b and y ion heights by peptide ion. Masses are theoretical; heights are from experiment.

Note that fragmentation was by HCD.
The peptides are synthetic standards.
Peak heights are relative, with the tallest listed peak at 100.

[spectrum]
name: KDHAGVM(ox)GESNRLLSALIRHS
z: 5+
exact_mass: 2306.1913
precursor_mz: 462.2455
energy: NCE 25
m/z (Th),Int. %,Annotation
841.918,9,b16^2+
806.399,6,b15^2+
783.447,7,y7
776.931,10,y14^2+
683.899,10,y12^2+
625.378,9,y5
619.332,9,y17^3+
600.325,13,y16^3+
567.302,100,y15^3+
561.614,16,b16^3+
537.935,11,b15^3+
518.290,90,y14^3+
512.294,41,y4
509.247,22,b5
508.924,6,b14^3+
471.230,4,b13^3+
456.269,41,y12^3+
452.225,8,b4
433.535,7,b12^3+
399.210,23,y3
392.227,10,y7^2+
381.188,22,b3
378.179,21,b7^2+
348.711,7,y6^2+
313.193,25,y5^2+
304.661,37,b6^2+
256.651,8,y4^2+
255.127,5,b5^2+
243.109,4,y2
226.616,8,b4^2+
106.050,39,y1

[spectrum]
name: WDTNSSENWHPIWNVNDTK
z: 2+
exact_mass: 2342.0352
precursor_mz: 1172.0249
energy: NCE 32
m/z (Th),Int. %,Annotation
1866.819,3,b15
1767.751,5,b14
1739.814,7,y14
1653.708,5,b13
1652.782,5,y13
1523.739,4,y12
1467.629,12,b12
1409.696,7,y11
1354.545,4,b11
1257.492,37,b10
1223.617,22,y10
1120.433,9,b9
1086.558,100,y9
1078.985,7,y18^2+
1021.472,17,y17^2+
989.505,6,y8
970.948,5,y16^2+
934.354,6,b8
913.926,4,y15^2+
876.421,34,y7
870.410,4,y14^2+
820.311,3,b7
690.342,21,y6
604.236,5,b5
576.299,14,y5
517.204,6,b4
477.230,25,y4
403.161,4,b3
363.187,11,y3
302.114,7,b2
248.160,34,y2
147.113,8,y1

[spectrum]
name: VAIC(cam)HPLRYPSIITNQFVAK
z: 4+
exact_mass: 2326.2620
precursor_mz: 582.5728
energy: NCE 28
m/z (Th),Int. %,Annotation
942.528,9,y16^2+
873.999,17,y15^2+
811.448,8,b14^2+
807.436,56,y7
768.930,14,y13^2+
760.924,25,b13^2+
743.405,100,y19^3+
719.726,53,y18^3+
706.388,27,y6
704.382,79,b12^2+
690.880,9,y12^2+
682.031,18,y17^3+
678.339,26,b6
647.840,36,b11^2+
628.688,9,y16^3+
592.345,10,y5
581.286,8,b5
579.315,9,b15^3+
555.797,8,b9^2+
507.618,6,b13^3+
464.287,16,y4
460.764,6,y8^2+
432.229,39,b11^3+
404.222,9,y7^2+
317.218,8,y3
218.150,11,y2
171.113,42,b2
159.113,4,y3^2+
147.113,14,y1

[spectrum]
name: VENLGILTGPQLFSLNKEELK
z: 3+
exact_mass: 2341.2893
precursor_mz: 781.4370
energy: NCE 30
m/z (Th),Int. %,Annotation
1716.953,2,y15
1603.869,5,y14
1502.821,9,y13
1445.800,7,y12
1220.688,7,y10
1122.615,5,b11
1122.118,5,y20^2+
1107.604,18,y9
1057.596,18,y19^2+
1000.575,18,y18^2+
960.536,15,y8
944.033,100,y17^2+
915.522,21,y16^2+
873.504,4,y7
858.980,81,y15^2+
802.438,59,y14^2+
760.420,6,y6
751.914,46,y13^2+
739.435,2,b7
723.404,22,y12^2+
646.377,3,y5
626.351,7,b6
554.306,2,y9^2+
518.282,5,y4
513.267,9,b5
456.245,10,b4
389.239,4,y3
343.161,74,b3
260.197,13,y2
229.118,45,b2
147.113,7,y1

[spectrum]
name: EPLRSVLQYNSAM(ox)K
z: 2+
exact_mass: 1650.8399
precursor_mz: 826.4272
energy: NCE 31
m/z (Th),Int. %,Annotation
1505.742,11,b13
1358.706,63,b12
1287.669,27,b11
1200.637,40,b10
1156.567,5,y10
1086.594,49,b9
970.466,18,y8
923.531,80,b8
857.382,16,y7
795.472,63,b7
761.906,100,y13^2+
753.375,15,b13^2+
729.324,28,y6
713.380,3,y12^2+
682.388,27,b6
656.838,3,y11^2+
644.338,24,b11^2+
600.822,8,b10^2+
583.320,4,b5
566.260,20,y5
543.801,8,b9^2+
496.288,15,b4
462.269,4,b8^2+
452.217,34,y4
365.185,29,y3
294.148,85,y2
227.103,2,b2
147.113,44,y1

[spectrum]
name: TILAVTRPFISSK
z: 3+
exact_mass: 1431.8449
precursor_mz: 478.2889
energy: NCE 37
m/z (Th),Int. %,Annotation
1218.720,1,y11
1105.636,40,y10
1034.599,47,y9
935.531,42,y8
834.483,7,y7
678.382,27,y6
609.864,59,y11^2+
581.329,4,y5
553.322,66,y10^2+
517.803,31,y9^2+
468.269,11,y8^2+
434.261,12,y4
328.223,7,b3
321.177,76,y3
234.145,83,y2
215.139,100,b2
147.113,71,y1